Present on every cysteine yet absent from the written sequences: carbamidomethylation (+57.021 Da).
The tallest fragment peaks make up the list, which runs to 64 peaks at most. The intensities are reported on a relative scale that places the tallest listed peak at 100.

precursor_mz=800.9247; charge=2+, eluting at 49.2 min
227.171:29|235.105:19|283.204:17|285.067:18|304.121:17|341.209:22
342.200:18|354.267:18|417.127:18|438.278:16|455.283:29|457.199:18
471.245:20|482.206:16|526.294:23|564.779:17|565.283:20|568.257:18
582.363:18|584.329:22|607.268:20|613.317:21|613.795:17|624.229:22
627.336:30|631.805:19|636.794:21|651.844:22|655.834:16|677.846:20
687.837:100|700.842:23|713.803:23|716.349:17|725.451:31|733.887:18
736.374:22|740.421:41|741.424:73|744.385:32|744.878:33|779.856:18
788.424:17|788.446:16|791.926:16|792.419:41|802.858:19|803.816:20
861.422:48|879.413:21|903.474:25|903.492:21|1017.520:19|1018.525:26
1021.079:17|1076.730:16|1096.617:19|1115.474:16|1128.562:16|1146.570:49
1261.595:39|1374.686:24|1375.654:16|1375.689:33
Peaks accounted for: 526.294 (y4), 627.336 (y5 +T), 740.421 (y6 +L), 903.492 (y7 +Y), 1017.520 (y8 +N), 1146.570 (y9 +E), 1261.595 (y10 +N(+0.98)), 1374.686 (y11 +L), 687.837 (y11++), 744.385 (y12++ +I), 227.171 (b2 +LI), 455.283 (b4 +LN(+0.98)), 584.329 (b5 +E), 861.422 (b7 +NY), 1128.562 (y9-H2O), 564.779 (y9-H2O++), 565.283 (y9-NH3++), 791.926 (prec-H2O++), 792.419 (prec-NH3++), 342.200 (int(ILN(+0.98))), 1375.689 (y11 13C)
What it could be:
1) LILN(+0.98)ENYLTELHK, probability 99%
Mass error: -10.0 ppm | Matched intensity: 43%

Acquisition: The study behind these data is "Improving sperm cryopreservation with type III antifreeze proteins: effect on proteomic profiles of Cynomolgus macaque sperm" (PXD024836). Sample details: organism: Macaca fascicularis; material: sperm. Protease: trypsin. Spectra from timsTOF Pro.